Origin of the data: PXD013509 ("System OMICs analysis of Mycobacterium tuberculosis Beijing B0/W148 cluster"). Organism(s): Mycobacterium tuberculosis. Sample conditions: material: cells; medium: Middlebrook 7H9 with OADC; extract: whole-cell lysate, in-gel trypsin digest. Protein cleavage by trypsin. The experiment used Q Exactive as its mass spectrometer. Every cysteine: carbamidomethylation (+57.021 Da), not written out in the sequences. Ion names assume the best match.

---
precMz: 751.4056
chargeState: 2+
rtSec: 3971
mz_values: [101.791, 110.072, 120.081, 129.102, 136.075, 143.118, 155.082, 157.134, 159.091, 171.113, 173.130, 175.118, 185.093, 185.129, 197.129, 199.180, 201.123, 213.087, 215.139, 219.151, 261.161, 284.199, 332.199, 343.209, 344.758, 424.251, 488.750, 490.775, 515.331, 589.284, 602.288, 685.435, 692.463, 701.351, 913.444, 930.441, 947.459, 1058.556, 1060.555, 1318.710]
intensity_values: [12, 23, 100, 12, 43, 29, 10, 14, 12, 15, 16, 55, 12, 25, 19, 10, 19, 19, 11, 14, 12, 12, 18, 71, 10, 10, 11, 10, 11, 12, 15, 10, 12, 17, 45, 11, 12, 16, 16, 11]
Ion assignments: 175.118 [y1 +R], 589.284 [y5], 947.459 [y8 +QMV], 1060.555 [y9 +I], 185.129 [b2 +AI], 284.199 [b3 +V], 930.441 [y8-NH3], 424.251 [b5-H2O], 157.134 [a2]
Best hit: AIVSAIQMVADIDR (prob. 0.90)
Modifications: none | Error: -0.2 ppm | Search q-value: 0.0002 | Protein's organism: Mycobacterium tuberculosis | Residues whose order the peaks leave open: A1-I2, S4-A5, Q7-V9, A10-D13